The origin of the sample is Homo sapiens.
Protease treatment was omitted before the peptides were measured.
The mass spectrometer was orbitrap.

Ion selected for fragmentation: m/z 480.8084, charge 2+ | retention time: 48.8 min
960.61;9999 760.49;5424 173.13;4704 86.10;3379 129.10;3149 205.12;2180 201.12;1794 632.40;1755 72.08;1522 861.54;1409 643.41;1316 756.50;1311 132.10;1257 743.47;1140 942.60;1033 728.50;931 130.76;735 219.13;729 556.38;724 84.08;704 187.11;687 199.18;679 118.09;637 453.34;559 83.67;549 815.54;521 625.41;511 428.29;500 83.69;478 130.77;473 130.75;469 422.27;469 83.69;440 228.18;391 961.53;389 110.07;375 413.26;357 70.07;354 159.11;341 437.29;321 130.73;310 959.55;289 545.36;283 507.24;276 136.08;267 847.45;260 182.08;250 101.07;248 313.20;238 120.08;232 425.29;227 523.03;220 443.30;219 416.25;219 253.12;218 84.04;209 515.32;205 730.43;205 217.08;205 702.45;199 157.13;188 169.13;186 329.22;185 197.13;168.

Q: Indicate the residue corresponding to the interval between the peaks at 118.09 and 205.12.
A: The spacing comes out at 87.03. That corresponds to serine (S), residue mass 87.03.

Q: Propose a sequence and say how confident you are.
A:
#1 SLKSKVLSV: confident

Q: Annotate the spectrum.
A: Imm-V (72.08); Imm-K-17 (84.08); Imm-L/I (86.10); y1 (118.09); a2 (173.13); y2-18 (187.11); b2 (201.12); y2 (205.12); b6-18(2+) (313.20); b3 (329.22); b8-18(2+) (413.26); b4 (416.25); b8(2+) (422.27); y8-18(2+) (428.29); y8(2+) (437.29); internal KSKV (443.30); y5 (545.36); b6-18 (625.41); y6 (632.40); b6 (643.41); a7 (728.50); y7-17 (743.47); b7 (756.50); y7 (760.49); precursor (960.61)

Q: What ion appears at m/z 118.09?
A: Peak m/z 118.09 -> y1: the last residue (V), charge 1+.

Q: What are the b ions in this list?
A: b2, b3, b4, b6, b7 and b8.